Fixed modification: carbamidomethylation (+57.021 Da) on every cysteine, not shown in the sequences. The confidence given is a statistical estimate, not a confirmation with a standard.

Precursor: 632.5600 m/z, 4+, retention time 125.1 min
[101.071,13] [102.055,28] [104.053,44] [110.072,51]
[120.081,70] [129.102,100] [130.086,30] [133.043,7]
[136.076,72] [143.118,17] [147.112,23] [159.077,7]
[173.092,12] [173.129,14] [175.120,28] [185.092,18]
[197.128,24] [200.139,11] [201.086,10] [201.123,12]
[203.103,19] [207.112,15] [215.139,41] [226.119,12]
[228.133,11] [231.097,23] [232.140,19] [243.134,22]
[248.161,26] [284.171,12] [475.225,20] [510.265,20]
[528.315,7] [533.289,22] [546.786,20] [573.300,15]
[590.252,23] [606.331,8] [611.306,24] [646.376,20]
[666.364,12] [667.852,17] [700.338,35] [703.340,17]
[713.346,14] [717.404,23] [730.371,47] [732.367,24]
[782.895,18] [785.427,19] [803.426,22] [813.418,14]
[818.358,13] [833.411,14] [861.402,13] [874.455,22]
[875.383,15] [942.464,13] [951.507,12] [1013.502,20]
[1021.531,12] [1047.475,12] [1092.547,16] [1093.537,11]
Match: KNLTASDMTTELEAFAHRPEHK with an M+1 precursor (fairly confident)
Chemical formula: C108H172N32O36S
Calculated monoisotopic mass: 2525.2333 Da
Explained intensity: 48%
Bonds covered: 16 of 21
Protein's organism: Homo sapiens
Neutral mass: 2526.211 Da (M+1 peak)
Residues whose order the peaks leave open: K1-A5, S6-D7
Annotation: immonium E = 102.06; immonium M = 104.05; immonium H = 110.07; immonium F = 120.08; y1-H2O = 129.10; y1-NH3 = 130.09; y1 = 147.11; y3++ = 207.11; b2-NH3 = 226.12; y2 = 284.17; y4 = 510.27; b5 = 528.32; y9++ = 546.79; y10++ = 611.31; y5 = 666.36; y11++ = 667.85; b7-NH3 = 713.35; b7 = 730.37; y12++ = 732.37; y13++ = 782.90; y6 = 803.43; y14++ = 833.41; b8 = 861.40; y7 = 874.46; y8 = 1021.53

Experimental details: organism=Homo sapiens. Recorded for this sample: material: peripheral blood mononuclear cells; treatment: inflammatory stimulation; extract: cytoplasmic protein fraction; method: Q Exactive, shotgun LC-MS/MS. Protein cleavage by trypsin. Fragmentation was carried out by HCD.